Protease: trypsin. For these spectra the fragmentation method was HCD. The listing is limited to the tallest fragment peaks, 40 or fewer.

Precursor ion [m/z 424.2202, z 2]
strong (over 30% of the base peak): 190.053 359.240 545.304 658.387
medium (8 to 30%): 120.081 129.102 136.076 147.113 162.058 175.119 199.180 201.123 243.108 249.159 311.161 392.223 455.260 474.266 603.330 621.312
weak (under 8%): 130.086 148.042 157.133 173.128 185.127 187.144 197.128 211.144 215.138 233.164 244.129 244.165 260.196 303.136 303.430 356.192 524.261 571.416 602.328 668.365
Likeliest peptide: [+42.0106]-M[+15.9949]IADALR [50%] or [+42.0106]-M[+15.9949]LADAIR [50%]
Mass alone cannot separate the I and L versions.
Assigned peaks, assuming the first: 190.053 b1, 658.387 y6, 545.304 y5, 359.240 y3, 175.119 y1, 474.266 y4, 392.223 parent-CH4SO(2+), 162.058 a1, 303.136 b2, 157.133 IA-CO internal, 185.127 IA internal